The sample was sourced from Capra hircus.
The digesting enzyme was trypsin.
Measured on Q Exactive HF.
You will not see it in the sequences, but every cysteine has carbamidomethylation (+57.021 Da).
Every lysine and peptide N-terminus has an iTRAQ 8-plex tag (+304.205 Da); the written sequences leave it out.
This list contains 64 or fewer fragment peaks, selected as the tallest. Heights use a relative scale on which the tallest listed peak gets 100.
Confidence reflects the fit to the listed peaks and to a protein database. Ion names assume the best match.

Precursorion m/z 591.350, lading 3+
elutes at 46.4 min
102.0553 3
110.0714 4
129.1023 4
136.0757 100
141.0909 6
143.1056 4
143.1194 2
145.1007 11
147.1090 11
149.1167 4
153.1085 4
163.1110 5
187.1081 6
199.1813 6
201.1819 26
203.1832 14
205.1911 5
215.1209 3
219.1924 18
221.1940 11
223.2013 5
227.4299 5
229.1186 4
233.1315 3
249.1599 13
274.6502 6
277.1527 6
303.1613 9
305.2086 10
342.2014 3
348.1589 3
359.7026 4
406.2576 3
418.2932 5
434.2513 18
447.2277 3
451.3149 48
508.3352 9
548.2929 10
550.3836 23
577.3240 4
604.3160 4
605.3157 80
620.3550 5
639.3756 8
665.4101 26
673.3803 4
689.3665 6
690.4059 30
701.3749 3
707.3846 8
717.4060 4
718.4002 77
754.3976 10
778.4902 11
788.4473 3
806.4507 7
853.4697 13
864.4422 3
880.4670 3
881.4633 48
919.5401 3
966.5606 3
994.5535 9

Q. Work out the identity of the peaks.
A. immonium Y at 136.0757; b3 at 605.3157; b4 at 718.4002; b5 at 881.4633; y1 at 451.3149; a4 at 690.4059; y3 at 665.4101; y2 at 550.3836; b1 at 434.2513; a5 at 853.4697; IY-28 internal at 249.1599; y4 at 778.4902; cleaved tag at 305.2086; b2 at 548.2929; b6 at 994.5535; IY internal at 277.1527; ID internal at 229.1186; a3 at 577.3240; b4-17 at 701.3749; b5-17 at 864.4422; a1 at 406.2576; LID internal at 342.2014; immonium E at 102.0553

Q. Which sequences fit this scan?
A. ENGIYLIDVK
Confidence: 99%

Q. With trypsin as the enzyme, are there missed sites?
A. Count: 0.